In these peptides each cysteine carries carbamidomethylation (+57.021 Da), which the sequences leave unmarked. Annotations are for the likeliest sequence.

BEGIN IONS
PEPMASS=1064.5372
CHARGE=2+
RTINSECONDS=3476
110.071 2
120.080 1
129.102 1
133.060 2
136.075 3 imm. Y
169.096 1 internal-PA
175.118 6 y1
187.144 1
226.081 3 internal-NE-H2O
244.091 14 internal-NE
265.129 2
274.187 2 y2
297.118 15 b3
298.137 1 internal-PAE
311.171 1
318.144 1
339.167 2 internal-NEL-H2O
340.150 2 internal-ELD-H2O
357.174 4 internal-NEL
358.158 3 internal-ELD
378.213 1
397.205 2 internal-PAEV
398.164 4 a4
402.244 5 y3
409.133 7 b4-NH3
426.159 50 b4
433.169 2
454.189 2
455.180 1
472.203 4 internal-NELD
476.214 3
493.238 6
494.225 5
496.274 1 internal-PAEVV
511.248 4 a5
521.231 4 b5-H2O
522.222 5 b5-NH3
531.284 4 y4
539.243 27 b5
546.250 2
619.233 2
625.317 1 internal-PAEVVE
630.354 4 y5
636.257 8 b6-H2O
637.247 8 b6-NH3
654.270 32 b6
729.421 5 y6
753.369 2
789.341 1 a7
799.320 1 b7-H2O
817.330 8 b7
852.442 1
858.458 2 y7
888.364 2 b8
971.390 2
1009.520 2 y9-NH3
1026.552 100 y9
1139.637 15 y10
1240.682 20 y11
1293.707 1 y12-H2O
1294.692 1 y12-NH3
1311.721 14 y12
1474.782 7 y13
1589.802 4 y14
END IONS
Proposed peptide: (-17.03)-QANELDYATLPAEVVEQVR
Est. probability: 0.90
Runners-up: -
Modifications: cyclisation to pyroglutamate on the N-terminus
Monoisotopic mass: 2127.0484 Da
Precursor error: +5.4 ppm
Bond coverage: 15 of 18
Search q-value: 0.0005
Observed mass: 2127.060 Da
Order not shown by the fragments: Q1-N3, P11-A12

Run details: The proteins underwent trypsin digestion. The instrument used was Q Exactive HF-X.